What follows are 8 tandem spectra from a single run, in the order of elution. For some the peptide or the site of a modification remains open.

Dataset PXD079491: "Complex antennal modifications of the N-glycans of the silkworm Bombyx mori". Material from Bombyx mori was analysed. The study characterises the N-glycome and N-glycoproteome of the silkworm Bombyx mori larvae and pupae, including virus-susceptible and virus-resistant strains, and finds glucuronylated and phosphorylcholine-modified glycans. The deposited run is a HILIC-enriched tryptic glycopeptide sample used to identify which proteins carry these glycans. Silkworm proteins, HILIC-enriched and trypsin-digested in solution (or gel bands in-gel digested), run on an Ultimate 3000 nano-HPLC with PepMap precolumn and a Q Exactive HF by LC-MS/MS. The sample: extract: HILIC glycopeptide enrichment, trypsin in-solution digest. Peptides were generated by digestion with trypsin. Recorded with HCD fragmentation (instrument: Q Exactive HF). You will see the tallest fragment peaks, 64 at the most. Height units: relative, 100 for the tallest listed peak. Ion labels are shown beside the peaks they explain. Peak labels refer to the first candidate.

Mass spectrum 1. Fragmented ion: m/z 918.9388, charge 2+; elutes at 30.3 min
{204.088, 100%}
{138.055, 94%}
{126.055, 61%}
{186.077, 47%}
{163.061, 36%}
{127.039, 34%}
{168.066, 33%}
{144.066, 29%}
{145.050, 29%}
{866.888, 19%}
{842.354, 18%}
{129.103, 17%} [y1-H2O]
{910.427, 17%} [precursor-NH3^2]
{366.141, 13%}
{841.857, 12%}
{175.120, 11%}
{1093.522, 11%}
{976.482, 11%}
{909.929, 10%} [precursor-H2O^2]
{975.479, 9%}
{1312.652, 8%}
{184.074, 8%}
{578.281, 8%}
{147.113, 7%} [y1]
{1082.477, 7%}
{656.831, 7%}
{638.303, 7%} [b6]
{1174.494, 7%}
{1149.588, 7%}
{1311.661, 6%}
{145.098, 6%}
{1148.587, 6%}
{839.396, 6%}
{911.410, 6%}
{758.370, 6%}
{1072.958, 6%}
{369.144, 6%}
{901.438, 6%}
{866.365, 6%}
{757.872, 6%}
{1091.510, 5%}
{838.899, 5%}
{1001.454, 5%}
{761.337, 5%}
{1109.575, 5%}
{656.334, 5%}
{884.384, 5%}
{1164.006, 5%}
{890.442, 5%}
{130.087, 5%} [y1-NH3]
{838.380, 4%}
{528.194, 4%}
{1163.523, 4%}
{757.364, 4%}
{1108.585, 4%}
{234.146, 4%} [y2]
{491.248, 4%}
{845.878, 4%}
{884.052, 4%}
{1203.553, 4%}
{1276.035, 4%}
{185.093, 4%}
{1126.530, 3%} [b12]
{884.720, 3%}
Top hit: RAHGTDGSASSVTSSTTSK (prob. 0.60)

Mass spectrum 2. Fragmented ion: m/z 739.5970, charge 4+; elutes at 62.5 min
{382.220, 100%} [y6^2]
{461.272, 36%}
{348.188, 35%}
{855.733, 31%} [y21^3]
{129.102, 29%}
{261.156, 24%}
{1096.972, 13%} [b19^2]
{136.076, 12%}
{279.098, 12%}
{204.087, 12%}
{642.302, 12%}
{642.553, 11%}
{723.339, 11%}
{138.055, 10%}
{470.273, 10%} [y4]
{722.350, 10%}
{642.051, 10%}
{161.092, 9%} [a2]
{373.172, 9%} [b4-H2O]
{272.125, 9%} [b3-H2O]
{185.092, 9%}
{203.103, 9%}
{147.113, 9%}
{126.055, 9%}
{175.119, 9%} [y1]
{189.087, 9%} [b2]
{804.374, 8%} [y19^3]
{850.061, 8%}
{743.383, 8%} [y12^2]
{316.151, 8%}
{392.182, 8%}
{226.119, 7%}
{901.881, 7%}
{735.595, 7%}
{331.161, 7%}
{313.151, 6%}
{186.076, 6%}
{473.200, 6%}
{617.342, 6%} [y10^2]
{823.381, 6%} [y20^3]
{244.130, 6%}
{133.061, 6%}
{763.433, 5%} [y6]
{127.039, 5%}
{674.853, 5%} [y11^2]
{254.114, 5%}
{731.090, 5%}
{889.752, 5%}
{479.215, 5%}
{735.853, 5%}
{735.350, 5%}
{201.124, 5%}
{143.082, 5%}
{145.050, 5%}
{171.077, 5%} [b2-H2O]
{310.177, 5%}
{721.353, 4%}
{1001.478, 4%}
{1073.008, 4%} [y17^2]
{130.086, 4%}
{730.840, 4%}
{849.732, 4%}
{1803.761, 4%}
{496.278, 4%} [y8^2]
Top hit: TSTTPGHENC(cam)TFHHDLELDHRPPTR (prob. 0.99)

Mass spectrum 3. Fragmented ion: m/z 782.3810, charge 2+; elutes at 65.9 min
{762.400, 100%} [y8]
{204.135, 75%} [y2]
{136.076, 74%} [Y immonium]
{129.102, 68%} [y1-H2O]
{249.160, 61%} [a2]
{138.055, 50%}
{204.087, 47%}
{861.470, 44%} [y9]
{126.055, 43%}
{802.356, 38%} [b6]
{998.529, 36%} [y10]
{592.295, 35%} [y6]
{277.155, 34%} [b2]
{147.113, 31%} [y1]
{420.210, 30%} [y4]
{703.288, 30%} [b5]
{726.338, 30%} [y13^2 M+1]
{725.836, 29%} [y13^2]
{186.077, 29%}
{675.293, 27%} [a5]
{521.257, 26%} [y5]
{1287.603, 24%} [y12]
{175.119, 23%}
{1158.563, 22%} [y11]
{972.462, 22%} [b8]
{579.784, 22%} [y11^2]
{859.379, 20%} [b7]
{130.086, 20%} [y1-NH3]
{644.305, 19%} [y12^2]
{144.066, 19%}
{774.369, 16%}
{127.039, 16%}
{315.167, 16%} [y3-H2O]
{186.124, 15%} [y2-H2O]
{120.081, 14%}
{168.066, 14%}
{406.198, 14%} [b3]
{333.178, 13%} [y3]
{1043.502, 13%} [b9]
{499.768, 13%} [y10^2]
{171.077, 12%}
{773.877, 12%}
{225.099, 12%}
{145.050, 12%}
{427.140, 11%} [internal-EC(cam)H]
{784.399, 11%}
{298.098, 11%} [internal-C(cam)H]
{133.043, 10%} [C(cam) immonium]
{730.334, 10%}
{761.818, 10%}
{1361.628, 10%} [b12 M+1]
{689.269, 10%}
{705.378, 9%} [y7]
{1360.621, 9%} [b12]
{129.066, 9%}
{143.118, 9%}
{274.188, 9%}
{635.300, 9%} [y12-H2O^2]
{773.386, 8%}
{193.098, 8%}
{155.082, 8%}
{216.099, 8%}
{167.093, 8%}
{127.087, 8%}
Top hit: IYEC(cam)HVGIATSEGK (prob. 0.99)

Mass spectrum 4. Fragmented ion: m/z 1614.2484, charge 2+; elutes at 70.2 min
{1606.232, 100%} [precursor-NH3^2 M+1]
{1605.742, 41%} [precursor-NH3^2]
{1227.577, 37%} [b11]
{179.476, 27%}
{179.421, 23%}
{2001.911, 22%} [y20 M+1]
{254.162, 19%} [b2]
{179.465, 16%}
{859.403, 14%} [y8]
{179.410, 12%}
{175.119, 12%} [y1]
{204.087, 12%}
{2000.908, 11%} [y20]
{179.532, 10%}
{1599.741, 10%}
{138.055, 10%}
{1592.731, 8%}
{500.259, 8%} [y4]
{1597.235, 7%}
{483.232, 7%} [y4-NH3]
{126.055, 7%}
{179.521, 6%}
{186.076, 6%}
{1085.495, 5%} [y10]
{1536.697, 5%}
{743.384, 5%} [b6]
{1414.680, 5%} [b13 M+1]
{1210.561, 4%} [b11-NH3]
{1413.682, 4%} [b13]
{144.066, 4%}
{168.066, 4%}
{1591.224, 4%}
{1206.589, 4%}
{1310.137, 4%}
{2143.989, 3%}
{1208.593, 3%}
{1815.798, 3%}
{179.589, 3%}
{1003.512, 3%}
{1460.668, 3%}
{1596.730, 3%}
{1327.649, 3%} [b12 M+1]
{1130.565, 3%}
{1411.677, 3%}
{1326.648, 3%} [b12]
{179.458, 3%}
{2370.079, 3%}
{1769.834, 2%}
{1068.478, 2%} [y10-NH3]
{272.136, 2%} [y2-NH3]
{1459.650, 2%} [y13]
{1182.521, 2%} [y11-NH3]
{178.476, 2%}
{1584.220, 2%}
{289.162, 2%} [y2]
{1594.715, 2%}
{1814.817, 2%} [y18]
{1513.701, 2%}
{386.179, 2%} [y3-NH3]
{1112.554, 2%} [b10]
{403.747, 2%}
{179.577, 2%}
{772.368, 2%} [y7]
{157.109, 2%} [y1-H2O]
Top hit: RPPYTQPGSQDVSPGGGSPYNPESGSQPNNR (prob. 0.90)

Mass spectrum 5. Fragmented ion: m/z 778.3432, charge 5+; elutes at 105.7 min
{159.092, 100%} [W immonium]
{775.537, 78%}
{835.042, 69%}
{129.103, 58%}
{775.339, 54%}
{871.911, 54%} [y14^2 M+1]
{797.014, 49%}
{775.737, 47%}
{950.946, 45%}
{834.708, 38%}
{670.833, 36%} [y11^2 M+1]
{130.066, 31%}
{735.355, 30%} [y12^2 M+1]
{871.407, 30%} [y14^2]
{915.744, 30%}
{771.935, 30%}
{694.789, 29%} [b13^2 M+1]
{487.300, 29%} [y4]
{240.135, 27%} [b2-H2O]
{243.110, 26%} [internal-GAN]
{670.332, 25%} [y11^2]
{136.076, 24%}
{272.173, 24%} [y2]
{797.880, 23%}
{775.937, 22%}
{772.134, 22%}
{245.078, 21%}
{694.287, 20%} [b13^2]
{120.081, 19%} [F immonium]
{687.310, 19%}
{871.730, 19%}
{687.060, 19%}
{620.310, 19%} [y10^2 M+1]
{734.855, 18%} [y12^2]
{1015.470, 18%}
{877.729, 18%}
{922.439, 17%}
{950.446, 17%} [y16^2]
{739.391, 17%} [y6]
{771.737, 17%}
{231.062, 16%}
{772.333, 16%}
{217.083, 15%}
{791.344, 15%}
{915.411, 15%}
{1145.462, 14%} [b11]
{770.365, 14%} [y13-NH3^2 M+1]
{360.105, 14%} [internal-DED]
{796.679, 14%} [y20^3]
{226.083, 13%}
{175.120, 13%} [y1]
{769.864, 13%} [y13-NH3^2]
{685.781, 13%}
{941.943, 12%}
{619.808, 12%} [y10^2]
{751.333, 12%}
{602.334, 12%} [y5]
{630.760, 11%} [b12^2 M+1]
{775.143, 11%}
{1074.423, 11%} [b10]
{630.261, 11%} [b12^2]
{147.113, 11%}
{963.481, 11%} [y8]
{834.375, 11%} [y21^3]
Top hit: EKVEDEDGDGANQLDDEEGTWSETFQSHHDSKPR (prob. 0.90)

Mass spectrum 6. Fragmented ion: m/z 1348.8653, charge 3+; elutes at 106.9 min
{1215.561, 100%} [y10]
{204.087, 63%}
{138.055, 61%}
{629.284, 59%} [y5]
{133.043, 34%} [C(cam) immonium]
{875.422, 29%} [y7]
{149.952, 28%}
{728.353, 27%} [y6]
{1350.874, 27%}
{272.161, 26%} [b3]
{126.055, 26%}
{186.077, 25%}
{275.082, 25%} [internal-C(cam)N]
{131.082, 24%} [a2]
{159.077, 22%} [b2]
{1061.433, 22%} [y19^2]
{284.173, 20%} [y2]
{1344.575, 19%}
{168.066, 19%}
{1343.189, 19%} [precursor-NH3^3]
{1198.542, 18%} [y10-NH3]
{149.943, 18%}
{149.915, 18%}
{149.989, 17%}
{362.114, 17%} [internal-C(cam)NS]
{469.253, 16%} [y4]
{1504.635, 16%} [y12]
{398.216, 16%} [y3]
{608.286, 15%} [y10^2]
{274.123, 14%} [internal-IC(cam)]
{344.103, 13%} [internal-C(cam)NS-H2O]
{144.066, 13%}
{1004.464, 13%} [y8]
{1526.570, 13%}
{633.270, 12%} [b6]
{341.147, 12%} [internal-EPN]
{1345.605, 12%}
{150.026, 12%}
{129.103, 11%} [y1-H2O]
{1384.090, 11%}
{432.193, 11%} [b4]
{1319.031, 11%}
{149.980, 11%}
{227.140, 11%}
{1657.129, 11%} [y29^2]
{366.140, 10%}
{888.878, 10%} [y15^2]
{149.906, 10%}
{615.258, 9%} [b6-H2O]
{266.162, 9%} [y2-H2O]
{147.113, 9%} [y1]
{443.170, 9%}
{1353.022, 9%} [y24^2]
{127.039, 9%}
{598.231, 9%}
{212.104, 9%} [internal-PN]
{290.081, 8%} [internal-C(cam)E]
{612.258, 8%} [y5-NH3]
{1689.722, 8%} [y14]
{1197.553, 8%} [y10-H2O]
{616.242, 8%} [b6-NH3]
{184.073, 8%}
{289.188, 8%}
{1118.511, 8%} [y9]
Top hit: SAIC(cam)NSVFDC(cam)ADHSDEDGC(cam)GASGQC(cam)EPNEFVC(cam)ANHK (prob. 0.99)

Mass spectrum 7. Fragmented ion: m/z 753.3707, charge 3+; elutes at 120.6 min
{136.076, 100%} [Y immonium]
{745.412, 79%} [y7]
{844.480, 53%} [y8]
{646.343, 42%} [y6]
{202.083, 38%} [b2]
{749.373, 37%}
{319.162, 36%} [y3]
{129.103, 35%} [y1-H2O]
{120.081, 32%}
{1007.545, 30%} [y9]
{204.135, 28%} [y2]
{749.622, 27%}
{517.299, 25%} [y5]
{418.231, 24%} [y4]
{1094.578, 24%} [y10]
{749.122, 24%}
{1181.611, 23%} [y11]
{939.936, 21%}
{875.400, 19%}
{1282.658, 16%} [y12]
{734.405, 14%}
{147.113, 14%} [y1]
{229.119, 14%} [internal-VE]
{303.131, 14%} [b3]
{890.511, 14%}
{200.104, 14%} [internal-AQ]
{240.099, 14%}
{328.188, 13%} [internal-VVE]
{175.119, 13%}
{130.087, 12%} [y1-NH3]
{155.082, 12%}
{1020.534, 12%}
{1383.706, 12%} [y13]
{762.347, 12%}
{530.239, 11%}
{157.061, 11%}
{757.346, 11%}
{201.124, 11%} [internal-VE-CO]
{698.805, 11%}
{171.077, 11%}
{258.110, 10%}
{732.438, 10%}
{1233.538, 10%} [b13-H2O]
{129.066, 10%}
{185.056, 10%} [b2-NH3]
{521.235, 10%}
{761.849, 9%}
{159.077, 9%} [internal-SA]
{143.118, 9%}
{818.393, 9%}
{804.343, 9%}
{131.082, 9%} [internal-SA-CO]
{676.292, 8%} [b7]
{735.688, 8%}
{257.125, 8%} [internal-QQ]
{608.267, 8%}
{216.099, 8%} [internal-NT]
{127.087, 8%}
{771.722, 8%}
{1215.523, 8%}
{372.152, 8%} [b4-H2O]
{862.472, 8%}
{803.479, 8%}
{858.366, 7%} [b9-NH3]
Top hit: SNTSSAQQATTSSYVVEVVDGK (prob. 0.99)

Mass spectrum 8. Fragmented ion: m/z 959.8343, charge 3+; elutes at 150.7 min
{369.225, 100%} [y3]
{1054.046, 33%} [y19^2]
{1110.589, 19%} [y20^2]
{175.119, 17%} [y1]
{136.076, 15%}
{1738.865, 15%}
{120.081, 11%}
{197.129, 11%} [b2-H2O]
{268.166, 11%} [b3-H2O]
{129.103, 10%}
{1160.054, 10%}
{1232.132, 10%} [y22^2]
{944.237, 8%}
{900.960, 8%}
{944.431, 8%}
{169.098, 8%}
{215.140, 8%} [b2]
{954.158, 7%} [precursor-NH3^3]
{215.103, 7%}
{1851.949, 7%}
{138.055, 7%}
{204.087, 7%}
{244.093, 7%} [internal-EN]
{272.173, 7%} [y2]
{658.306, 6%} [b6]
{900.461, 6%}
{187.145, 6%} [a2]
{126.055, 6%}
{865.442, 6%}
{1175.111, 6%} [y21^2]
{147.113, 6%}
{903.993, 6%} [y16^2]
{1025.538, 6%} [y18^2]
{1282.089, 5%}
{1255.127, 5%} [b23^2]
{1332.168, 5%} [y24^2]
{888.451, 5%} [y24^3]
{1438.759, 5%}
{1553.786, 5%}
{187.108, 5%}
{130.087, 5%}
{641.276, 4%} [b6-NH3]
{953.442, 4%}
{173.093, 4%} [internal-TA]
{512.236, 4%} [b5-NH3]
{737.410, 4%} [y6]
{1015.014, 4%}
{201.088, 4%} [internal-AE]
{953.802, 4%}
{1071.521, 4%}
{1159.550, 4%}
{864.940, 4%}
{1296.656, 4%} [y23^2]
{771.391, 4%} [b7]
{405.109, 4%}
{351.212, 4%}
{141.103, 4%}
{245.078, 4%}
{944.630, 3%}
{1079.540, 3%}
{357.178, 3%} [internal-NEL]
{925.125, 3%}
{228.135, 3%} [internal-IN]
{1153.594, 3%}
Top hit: ITAENELGQDTAIINIEISDRPDPPR (prob. 0.90)